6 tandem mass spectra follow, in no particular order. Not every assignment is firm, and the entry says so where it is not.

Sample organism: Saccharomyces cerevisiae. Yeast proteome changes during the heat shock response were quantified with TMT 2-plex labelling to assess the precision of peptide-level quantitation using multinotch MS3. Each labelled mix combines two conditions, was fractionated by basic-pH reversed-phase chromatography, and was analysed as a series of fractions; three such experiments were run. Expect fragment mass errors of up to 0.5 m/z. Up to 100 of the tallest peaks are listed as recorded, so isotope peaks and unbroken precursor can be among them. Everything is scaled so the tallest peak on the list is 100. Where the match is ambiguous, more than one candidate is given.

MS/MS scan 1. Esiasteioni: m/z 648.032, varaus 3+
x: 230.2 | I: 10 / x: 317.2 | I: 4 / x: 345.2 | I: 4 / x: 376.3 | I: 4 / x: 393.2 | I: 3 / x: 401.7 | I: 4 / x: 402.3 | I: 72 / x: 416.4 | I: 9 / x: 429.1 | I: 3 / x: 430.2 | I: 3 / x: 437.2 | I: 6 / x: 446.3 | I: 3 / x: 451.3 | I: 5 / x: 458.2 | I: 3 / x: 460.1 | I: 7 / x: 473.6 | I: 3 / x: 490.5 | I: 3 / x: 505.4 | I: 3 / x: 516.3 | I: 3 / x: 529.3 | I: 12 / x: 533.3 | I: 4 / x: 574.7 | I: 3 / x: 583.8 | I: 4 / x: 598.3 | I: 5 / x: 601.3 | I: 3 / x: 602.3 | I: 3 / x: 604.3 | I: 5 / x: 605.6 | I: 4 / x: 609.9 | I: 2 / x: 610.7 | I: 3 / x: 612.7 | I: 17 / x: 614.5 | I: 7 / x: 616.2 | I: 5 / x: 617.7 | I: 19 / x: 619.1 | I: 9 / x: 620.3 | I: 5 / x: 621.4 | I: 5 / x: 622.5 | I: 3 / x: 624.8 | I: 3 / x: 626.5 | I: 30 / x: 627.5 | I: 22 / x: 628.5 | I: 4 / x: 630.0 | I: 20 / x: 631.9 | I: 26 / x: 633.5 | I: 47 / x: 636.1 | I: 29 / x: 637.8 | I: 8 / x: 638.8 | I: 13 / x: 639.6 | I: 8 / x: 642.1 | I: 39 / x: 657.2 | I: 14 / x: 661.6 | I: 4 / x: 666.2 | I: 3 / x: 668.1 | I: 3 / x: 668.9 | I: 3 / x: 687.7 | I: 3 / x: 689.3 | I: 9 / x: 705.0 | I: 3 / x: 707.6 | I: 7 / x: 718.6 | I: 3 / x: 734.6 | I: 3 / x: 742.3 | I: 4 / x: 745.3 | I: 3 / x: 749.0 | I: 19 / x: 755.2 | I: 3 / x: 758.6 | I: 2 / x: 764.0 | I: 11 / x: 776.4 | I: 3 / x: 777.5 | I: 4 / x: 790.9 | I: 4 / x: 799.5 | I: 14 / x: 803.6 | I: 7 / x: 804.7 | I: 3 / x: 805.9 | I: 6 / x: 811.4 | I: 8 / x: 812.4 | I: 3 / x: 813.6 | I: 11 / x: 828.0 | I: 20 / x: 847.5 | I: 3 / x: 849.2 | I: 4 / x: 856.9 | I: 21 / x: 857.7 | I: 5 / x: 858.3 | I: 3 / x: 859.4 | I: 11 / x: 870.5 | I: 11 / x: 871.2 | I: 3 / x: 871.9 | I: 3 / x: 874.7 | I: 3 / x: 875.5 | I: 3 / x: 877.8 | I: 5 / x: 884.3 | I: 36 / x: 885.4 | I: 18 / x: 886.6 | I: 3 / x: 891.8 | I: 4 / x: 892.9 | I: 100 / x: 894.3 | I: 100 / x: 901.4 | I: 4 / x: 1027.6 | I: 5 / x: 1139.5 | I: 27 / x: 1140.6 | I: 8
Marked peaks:
446.3	y(4)
803.6	y(5)
402.3	y(5)^2
764.0	y(11)^2
813.6	y(12)^2
317.2	b(1)
416.4	b(2)
529.3	b(3)
689.3	b(4)
776.4	b(5)
1139.5	b(8)
749.0	b(9)^2
799.5	b(10)^2
828.0	b(11)^2
884.3	b(12)^2
859.4	b(6)-H2O
642.1	prec-H2O^3
804.7	y(5)+i
1140.6	b(8)+i
Plausible peptides:
1. [TMT6plex]-SVLC[Carbamidomethyl]STFDK[TMT6plex]TGLR [99%]
Cleavages seen: 10 of 12
From protein: Pre-mRNA-splicing factor PRP46 (PRP46, Q12417)

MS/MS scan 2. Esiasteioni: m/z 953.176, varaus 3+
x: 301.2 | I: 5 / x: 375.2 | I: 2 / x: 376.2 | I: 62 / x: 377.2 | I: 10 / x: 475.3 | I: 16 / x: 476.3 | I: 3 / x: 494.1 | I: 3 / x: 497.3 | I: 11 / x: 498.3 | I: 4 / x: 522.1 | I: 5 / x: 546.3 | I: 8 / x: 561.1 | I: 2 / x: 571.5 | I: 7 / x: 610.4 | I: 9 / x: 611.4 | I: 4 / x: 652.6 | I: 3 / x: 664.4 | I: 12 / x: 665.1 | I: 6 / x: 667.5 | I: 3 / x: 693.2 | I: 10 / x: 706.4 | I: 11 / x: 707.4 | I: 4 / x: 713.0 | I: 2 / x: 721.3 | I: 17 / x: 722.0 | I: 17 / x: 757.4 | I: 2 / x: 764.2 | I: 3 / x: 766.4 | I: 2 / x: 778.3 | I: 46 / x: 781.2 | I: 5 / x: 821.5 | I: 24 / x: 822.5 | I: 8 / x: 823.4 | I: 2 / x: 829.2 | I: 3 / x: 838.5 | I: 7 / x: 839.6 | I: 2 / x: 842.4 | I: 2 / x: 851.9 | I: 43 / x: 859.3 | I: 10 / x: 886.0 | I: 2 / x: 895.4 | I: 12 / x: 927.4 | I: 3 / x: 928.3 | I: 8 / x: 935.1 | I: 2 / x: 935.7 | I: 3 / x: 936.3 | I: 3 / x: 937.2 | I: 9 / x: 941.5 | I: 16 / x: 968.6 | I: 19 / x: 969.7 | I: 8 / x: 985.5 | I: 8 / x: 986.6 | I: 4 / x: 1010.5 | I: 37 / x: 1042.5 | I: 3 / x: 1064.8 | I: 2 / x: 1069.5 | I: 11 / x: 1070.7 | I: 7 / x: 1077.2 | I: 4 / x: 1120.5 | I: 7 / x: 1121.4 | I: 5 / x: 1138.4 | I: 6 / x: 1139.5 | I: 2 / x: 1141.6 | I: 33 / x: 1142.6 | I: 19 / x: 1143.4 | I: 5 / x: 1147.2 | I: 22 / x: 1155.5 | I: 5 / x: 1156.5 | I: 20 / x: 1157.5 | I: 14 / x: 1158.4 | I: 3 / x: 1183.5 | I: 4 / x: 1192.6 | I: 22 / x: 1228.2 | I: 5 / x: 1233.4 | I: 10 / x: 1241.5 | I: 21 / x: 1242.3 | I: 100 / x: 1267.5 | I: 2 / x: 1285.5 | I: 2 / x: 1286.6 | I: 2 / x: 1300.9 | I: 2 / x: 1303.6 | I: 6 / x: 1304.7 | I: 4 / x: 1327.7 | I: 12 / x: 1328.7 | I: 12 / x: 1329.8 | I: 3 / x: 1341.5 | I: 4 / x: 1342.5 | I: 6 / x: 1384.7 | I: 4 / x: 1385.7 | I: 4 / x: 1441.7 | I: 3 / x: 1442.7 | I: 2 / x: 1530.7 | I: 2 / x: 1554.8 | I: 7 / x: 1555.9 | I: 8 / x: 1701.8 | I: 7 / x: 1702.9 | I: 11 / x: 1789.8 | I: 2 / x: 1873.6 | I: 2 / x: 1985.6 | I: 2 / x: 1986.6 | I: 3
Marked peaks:
376.2	y(1)
475.3	y(2)
546.3	y(3)
706.4	y(4)
821.5	y(5)
1069.5	y(7)
1156.5	y(8)
1303.6	y(9)
1530.7	y(12)
859.3	y(13)^2
937.2	y(15)^2
1010.5	y(16)^2
301.2	b(1)
497.3	b(3)
610.4	b(4)
667.5	b(5)
838.5	b(7)
985.5	b(8)
1042.5	b(9)
1141.6	b(10)
1327.7	b(11)
664.4	b(11)^2
1384.7	b(12)
693.2	b(12)^2
1441.7	b(13)
721.3	b(13)^2
1554.8	b(14)
778.3	b(14)^2
1701.8	b(15)
851.9	b(15)^2
895.4	b(16)^2
1192.6	b(21)^2
1241.5	b(22)^2
968.6	y(6) or b(8)-NH3
377.2	y(1)+i
476.3	y(2)+i
498.3	b(3)+i
611.4	b(4)+i
707.4	y(4)+i
822.5	y(5)+i
839.6	b(7)+i
986.6	b(8)+i
1070.7	y(7)+i
1142.6	b(10)+i
1157.5	y(8)+i
1304.7	y(9)+i
1328.7	b(11)+i
1385.7	b(12)+i
1442.7	b(13)+i
1555.9	b(14)+i
Plausible peptides:
1. [TMT6plex]-APVLGGNFGVWGGLFSTFDC[Carbamidomethyl]AVK[TMT6plex] [99%]
Cleavages seen: 19 of 22
From protein: Mitochondrial import inner membrane translocase subunit TIM17 (TIM17, P39515)

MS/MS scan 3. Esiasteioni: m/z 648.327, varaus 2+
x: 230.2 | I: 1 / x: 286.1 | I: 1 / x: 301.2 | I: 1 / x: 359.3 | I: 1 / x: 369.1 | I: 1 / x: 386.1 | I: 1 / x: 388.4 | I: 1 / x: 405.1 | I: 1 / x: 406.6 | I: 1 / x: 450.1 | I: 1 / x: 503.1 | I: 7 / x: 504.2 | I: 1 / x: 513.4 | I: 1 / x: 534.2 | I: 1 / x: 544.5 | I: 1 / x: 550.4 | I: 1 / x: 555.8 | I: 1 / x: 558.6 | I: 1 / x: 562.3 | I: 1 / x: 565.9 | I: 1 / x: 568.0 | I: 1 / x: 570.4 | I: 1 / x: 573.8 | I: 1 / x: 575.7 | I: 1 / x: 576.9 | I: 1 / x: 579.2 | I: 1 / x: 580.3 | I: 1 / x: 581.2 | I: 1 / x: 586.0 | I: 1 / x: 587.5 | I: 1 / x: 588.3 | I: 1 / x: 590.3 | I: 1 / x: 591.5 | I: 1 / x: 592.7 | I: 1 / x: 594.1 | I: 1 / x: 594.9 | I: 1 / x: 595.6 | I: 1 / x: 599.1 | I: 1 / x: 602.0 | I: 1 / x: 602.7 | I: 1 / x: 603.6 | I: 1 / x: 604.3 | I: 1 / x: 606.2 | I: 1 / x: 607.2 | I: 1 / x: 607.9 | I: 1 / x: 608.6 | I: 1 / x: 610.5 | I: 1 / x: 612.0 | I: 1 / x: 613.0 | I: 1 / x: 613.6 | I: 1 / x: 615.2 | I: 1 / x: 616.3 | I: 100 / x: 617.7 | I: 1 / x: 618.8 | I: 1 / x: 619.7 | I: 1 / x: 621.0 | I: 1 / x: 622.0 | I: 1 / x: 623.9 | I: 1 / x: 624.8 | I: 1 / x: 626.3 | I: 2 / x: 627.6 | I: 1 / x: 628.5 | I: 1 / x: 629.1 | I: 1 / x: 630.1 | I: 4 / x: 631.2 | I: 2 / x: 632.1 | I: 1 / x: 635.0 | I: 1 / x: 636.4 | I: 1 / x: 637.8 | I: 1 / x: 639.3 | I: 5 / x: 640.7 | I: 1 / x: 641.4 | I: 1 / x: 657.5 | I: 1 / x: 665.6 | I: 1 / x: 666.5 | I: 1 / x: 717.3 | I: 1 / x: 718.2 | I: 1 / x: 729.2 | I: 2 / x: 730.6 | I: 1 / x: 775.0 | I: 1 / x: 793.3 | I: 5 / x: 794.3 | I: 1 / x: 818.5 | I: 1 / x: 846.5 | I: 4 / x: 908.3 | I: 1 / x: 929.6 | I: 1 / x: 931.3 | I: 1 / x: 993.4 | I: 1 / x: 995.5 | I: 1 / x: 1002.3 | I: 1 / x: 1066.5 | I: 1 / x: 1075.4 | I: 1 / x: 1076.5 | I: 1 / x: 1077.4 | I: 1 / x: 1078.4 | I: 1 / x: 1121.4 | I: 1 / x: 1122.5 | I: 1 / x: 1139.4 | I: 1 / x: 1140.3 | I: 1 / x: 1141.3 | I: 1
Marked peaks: none
Plausible peptides: no reliable match

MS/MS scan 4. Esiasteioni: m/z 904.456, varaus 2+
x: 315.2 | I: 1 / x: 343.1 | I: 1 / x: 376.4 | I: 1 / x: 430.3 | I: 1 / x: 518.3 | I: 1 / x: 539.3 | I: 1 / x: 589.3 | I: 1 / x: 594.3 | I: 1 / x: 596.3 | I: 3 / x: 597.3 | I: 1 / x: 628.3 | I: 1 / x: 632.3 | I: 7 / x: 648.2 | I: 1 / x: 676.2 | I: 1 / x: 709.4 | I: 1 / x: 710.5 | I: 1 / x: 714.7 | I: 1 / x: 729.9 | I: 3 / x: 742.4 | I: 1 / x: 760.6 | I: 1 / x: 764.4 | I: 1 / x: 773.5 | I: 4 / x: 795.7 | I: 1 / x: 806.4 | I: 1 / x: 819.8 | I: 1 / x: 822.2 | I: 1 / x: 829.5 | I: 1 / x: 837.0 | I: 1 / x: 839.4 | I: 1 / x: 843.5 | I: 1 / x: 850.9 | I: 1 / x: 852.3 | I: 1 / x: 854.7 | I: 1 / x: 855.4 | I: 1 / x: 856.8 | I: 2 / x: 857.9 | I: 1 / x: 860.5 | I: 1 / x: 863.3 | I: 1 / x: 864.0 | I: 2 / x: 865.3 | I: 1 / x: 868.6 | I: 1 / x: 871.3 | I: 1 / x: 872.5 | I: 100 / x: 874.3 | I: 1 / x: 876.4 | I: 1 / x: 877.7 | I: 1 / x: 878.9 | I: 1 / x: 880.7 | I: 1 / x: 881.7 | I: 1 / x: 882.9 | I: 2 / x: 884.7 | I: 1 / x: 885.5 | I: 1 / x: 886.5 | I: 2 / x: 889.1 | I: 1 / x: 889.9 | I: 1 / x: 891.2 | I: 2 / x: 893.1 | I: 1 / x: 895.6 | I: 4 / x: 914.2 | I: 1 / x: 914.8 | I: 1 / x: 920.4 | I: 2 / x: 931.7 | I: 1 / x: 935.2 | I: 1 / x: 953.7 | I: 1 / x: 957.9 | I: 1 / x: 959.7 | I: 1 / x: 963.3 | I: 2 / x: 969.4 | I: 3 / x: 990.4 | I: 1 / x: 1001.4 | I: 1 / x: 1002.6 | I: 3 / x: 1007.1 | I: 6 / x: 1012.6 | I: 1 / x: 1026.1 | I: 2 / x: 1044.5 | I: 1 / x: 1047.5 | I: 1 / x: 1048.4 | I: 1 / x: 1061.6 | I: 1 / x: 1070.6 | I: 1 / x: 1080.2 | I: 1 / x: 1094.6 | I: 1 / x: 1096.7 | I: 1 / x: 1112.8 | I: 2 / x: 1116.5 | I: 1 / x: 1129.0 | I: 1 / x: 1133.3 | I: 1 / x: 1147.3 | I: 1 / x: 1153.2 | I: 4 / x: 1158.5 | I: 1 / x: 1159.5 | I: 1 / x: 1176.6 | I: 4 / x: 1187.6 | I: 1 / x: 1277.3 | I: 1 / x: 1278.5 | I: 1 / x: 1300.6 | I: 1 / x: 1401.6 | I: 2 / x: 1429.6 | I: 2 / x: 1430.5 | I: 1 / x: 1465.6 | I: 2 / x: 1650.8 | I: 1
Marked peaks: none
Plausible peptides: none found

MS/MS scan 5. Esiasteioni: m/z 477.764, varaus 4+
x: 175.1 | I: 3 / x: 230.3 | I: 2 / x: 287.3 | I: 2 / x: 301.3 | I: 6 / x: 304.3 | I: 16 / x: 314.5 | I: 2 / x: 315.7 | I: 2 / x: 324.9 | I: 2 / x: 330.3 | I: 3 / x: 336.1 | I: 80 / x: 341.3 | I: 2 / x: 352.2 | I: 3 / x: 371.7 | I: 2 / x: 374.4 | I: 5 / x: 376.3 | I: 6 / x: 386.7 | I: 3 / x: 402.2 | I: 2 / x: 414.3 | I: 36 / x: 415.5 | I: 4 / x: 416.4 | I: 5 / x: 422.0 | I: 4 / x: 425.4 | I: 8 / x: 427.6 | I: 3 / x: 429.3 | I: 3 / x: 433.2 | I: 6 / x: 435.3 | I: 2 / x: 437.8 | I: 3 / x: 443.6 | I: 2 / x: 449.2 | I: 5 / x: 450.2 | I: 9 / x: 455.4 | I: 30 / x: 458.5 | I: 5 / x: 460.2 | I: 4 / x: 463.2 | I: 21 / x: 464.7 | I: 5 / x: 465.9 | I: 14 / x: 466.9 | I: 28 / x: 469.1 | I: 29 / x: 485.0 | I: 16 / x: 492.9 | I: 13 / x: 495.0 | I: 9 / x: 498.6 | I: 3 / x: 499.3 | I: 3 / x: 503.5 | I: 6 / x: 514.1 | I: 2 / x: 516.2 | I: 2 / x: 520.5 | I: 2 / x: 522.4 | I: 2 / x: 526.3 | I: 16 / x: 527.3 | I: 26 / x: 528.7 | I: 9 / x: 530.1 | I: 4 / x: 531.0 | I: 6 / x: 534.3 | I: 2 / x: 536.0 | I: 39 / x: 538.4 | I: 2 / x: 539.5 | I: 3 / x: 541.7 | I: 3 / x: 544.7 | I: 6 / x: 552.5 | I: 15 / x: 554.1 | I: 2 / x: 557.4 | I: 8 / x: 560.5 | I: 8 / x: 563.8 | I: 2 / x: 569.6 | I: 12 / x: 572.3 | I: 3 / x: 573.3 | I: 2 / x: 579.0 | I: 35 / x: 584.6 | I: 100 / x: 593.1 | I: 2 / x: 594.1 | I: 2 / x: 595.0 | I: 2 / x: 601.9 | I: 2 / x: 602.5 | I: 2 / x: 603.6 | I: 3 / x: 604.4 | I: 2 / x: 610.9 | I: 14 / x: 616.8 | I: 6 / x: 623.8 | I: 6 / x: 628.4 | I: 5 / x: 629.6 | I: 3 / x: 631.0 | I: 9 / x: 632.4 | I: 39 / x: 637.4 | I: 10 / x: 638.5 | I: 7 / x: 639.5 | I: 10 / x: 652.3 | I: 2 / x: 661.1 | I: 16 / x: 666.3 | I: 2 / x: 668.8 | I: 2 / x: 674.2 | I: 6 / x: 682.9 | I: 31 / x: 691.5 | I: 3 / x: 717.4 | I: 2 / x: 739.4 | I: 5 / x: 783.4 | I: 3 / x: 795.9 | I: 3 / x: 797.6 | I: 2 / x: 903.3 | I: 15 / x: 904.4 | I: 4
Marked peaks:
175.1	y(1)
304.3	y(2)
433.2	y(3)
425.4	y(6)^2
336.1	y(7)^3
691.5	y(10)^2
301.3	b(1)
414.3	b(2)
527.3	b(3)
628.4	b(4)
903.3	b(6)
492.9	b(10)^3
536.0	b(11)^3
579.0	b(12)^3
415.5	b(2)+i
904.4	b(6)+i
Plausible peptides:
1. [TMT6plex]-ALLTC[Carbamidomethyl]DRFIREER [99%]
Cleavages seen: 9 of 12
From protein: Serine/threonine-protein phosphatase T (PPT1, P53043)

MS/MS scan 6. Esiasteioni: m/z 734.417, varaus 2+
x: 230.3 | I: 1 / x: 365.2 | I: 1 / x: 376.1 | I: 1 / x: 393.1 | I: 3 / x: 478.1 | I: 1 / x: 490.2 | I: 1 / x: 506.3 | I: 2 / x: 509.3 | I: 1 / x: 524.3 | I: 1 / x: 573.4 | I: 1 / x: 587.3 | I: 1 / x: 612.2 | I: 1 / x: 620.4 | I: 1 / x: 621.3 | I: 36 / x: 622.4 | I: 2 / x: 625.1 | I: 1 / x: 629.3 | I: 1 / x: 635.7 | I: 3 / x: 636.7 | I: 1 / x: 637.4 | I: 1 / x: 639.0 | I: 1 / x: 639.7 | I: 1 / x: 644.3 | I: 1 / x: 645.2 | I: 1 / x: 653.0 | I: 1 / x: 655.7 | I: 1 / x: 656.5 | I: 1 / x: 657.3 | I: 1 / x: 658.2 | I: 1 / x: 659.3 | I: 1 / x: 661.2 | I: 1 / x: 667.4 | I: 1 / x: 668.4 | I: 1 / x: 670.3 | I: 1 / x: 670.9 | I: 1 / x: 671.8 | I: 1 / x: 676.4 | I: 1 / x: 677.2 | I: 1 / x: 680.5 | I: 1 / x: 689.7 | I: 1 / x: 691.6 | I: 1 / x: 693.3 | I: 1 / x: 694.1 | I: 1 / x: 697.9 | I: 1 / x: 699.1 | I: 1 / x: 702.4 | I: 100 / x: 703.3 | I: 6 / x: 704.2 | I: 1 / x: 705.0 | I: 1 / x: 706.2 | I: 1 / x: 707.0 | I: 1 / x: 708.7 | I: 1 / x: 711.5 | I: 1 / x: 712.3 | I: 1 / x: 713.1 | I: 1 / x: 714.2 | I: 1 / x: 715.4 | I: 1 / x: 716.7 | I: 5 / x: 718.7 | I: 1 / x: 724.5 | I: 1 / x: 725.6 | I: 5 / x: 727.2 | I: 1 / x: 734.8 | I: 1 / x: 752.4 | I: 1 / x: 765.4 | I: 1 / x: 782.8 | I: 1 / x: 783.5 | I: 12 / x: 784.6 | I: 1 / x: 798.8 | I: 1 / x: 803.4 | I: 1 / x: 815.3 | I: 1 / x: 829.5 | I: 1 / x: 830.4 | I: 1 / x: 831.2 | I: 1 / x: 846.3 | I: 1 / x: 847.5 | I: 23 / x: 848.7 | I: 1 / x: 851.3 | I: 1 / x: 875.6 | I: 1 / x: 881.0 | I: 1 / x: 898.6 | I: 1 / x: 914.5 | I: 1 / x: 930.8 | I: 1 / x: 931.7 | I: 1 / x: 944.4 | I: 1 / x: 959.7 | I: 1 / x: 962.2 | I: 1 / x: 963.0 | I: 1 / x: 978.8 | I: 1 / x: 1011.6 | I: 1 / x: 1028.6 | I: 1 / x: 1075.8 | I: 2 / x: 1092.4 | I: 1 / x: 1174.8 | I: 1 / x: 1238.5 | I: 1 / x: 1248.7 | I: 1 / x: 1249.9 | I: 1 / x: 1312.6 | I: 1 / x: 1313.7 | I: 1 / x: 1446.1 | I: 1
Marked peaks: none
Plausible peptides: not identified